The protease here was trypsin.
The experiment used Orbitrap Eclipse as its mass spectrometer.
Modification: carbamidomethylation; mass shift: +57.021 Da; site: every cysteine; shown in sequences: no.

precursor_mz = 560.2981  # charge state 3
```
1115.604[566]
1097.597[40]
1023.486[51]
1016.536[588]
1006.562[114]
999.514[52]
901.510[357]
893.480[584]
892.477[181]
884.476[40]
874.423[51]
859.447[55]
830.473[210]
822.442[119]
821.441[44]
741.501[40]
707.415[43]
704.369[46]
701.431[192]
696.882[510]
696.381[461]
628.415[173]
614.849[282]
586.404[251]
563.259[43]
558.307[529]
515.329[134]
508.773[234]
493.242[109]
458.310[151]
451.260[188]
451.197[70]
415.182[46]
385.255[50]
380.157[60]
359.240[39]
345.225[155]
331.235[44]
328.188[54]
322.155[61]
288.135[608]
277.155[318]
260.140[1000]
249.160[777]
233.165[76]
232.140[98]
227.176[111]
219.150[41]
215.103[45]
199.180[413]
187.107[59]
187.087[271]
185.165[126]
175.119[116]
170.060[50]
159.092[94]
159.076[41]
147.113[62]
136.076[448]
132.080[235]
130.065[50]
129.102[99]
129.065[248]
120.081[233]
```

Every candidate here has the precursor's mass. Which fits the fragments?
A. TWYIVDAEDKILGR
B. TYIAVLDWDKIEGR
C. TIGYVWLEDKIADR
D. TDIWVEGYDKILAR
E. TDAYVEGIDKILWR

Option A, TWYIVDAEDKILGR. For the b and y ions, the match counts are 17 for A, 2 for B, 2 for C, 2 for D and 4 for E.

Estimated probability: 0.99
Fragment ions: 260.140 a2; 249.160 internal-YI-CO; 288.135 b2; 1016.536 y9; 1115.604 y10; 558.307 y10++; 696.882 y12++ isotope; 696.381 y12++; 136.076 Y immonium; 199.180 internal-IL-CO; 901.510 y8; 277.155 internal-YI; 614.849 y11++; 586.404 y5; 508.773 y9++; 830.473 y7; 701.431 y6; 451.260 y8++; 345.225 y3; 458.310 y4; 175.119 y1; 227.176 internal-IL; 232.140 y2; 159.092 W immonium; 451.197 b3; 187.107 internal-VD-CO; 328.188 internal-IVD; 999.514 y9-NH3; 415.182 internal-VDAE; 215.103 internal-VD; 1097.597 y10-H2O